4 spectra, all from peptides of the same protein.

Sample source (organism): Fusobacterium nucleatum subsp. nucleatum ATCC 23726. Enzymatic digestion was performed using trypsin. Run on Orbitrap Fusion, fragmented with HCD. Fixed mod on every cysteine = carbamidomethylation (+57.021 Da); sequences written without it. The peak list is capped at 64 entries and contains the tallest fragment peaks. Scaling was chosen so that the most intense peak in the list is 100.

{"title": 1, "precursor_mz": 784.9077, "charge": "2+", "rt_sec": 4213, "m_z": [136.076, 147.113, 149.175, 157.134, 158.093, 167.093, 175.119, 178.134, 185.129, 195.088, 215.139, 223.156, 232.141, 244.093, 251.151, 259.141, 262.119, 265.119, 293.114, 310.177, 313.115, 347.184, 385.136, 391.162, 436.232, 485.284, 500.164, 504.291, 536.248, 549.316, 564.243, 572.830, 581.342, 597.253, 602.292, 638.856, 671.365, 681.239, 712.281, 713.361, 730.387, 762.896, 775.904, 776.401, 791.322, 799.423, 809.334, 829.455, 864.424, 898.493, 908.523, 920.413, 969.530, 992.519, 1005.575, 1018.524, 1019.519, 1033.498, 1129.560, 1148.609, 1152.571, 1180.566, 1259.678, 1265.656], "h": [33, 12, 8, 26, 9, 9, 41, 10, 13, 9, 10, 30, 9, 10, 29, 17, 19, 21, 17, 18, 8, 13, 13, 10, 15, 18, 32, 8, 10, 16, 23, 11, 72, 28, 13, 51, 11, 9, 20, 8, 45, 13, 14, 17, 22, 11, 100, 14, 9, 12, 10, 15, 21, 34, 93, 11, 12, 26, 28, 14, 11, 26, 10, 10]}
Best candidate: YEDRPSTALFITR
How sure: very high, 99%
Runners-up: none
Assigned peaks:
136.076	Y immonium
158.093	y1-NH3
175.119	y1
259.141	y2-NH3
265.119	a2
293.114	b2
536.248	a4
564.243	b4
572.830	y10-NH3(2+)
581.342	y10(2+)
638.856	y11(2+)
775.904	parent-H2O(2+)
776.401	parent-NH3(2+)
908.523	y8
920.413	b8
1005.575	y9
1033.498	b9
1152.571	a10
1180.566	b10
1259.678	y11-NH3

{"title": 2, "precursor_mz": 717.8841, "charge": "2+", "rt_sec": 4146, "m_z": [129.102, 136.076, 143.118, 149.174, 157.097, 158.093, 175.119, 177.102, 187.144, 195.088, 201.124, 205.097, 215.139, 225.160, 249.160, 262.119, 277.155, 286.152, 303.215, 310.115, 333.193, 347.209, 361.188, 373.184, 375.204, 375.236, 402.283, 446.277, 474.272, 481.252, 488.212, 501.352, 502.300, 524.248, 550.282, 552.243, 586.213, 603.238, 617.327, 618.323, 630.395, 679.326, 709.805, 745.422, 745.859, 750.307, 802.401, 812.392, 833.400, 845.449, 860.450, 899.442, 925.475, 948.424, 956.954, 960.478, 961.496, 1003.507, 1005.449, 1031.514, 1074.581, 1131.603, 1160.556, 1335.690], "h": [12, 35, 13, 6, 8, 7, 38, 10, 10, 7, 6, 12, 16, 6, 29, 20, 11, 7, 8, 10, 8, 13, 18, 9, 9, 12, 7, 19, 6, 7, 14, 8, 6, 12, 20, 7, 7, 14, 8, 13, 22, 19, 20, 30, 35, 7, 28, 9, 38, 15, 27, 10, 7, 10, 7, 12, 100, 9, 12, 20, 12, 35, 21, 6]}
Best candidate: VGFGITDDEVVRK
How sure: very high, 99%
Runners-up: none
Assigned peaks:
129.102	a2
157.097	b2
262.119	internal GFG
286.152	b3-H2O
303.215	y2
333.193	a4
361.188	b4
375.204	internal GFGI
402.283	y3
446.277	a5
474.272	b5
481.252	y8(2+)
501.352	y4
630.395	y5
745.422	y6
860.450	y7
961.496	y8
1074.581	y9
1131.603	y10
1335.690	y12

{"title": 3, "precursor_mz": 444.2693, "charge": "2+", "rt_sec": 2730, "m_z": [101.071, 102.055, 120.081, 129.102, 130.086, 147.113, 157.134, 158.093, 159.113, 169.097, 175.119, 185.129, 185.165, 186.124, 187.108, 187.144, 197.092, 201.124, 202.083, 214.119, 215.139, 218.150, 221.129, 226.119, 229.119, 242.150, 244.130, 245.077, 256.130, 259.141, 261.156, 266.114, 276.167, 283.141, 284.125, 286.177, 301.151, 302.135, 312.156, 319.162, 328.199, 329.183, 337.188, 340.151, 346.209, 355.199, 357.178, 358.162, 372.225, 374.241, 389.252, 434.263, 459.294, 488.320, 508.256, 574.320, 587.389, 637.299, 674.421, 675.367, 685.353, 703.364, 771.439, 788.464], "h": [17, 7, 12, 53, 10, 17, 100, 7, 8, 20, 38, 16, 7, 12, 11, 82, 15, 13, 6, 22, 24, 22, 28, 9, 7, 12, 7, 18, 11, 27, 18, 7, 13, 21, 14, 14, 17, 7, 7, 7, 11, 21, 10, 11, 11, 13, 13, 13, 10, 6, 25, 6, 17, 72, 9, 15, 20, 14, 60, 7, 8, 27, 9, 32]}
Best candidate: VNSVVITR
How sure: very high, 99%
Runners-up: none
Assigned peaks:
158.093	y1-NH3
175.119	y1
186.124	a2
197.092	b2-NH3
214.119	b2
259.141	y2-NH3
276.167	y2
283.141	b3-H2O
284.125	b3-NH3
286.177	internal SVV
301.151	b3
372.225	y3-NH3
389.252	y3
488.320	y4
587.389	y5
674.421	y6
771.439	y7-NH3
788.464	y7

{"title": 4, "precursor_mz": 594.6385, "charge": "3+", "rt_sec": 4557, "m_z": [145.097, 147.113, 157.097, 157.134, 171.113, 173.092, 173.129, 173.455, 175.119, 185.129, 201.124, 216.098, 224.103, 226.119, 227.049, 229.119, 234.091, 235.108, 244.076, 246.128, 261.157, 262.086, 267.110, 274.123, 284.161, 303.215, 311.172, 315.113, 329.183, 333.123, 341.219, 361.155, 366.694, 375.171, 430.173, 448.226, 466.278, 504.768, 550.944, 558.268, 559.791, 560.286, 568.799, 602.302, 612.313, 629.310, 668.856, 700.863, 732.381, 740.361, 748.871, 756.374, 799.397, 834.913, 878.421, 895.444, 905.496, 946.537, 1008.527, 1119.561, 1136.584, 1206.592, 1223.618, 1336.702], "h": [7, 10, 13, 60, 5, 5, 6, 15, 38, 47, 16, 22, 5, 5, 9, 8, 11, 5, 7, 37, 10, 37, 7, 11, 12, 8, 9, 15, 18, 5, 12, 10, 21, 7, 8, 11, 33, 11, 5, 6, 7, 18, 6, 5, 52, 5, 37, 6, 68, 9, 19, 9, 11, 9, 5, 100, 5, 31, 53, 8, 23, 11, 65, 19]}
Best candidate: LATCLSQLYHEYKR
How sure: very high, 99%
Runners-up: none
Assigned peaks:
145.097	internal AT-CO
157.134	a2
173.092	internal AT
173.129	internal LS-CO
175.119	y1
185.129	b2
201.124	internal LS
216.098	internal SQ
234.091	internal TC-CO
244.076	internal TC-H2O
246.128	internal CL-CO
262.086	internal TC
267.110	internal HE
274.123	internal CL
303.215	y2
311.172	internal LSQ-H2O
315.113	internal ATC-H2O
329.183	internal LSQ
333.123	internal ATC
361.155	internal CLS
366.694	y5(2+)
375.171	internal TCL
430.173	internal YHE
448.226	y6(2+)
466.278	y3
504.768	y7(2+)
558.268	internal HEYK
559.791	y8-H2O(2+)
560.286	y8-NH3(2+)
568.799	y8(2+)
612.313	y9(2+)
668.856	y10(2+)
732.381	y5
748.871	y11(2+)
756.374	b7-H2O
799.397	y12(2+)
834.913	y13(2+)
878.421	y6-NH3
895.444	y6
1008.527	y7
1119.561	y8-NH3
1136.584	y8
1206.592	y9-NH3
1223.618	y9
1336.702	y10

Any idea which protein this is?
UPF0371 protein FN1121 (FN1121, Q8REI1).

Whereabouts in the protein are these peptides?
VNSVVITR (107-114), YEDRPSTALFITR (115-127), LATCLSQLYHEYKR (182-195), VGFGITDDEVVRK (285-297).

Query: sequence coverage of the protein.
covered=48; length=506 residues; coverage=9%